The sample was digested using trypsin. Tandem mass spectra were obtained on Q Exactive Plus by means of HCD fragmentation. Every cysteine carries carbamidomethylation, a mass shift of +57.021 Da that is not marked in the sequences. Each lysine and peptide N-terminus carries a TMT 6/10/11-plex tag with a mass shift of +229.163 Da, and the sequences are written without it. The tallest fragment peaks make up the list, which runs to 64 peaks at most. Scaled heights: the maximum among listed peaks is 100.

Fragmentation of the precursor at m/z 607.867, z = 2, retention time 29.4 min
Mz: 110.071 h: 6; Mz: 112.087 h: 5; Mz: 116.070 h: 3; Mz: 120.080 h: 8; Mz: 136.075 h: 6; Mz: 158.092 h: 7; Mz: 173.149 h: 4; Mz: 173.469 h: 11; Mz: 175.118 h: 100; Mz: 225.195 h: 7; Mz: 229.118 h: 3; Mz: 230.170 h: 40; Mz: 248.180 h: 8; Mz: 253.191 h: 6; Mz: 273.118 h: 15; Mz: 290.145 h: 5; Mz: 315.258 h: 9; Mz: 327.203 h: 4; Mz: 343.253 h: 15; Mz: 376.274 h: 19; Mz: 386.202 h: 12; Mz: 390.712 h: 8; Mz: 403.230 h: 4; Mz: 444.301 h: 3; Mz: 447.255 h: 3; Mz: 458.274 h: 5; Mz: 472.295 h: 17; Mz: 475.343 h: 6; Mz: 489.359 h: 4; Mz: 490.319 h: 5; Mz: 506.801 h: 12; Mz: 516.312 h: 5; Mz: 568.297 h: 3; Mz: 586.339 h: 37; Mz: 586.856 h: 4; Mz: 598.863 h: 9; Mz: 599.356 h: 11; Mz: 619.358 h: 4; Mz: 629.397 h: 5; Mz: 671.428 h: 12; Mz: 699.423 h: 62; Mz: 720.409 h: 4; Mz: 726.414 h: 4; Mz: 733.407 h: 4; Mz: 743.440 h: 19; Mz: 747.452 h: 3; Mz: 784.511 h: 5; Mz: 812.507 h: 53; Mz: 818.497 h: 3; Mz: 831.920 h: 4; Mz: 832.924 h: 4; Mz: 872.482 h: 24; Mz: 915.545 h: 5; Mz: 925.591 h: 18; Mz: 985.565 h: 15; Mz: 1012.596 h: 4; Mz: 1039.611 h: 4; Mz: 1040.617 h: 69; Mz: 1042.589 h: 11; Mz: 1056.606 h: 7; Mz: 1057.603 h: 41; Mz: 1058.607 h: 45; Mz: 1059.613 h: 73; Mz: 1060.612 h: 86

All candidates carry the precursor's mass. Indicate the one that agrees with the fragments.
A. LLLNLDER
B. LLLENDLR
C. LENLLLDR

LENLLLDR (C). b and y ions with a match: 4 for A, 6 for B and 14 for C.

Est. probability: 99%
Interpreted peaks: {"imm R-NH3": 112.087, "y1-NH3": 158.092, "y1": 175.118, "internal-LD": 229.118, "whole tag": 230.170, "y2-NH3": 273.118, "y2": 290.145, "a1": 315.258, "b1": 343.253, "y3-NH3": 386.202, "y3": 403.230, "a2": 444.301, "b2": 472.295, "y4": 516.312, "b3": 586.339, "precursor-H2O++": 598.863, "precursor-NH3++": 599.356, "y5": 629.397, "a4": 671.428, "b4": 699.423, "y6-NH3": 726.414, "y6": 743.440, "a5": 784.511, "b5": 812.507, "y7": 872.482, "b6": 925.591, "b7": 1040.617}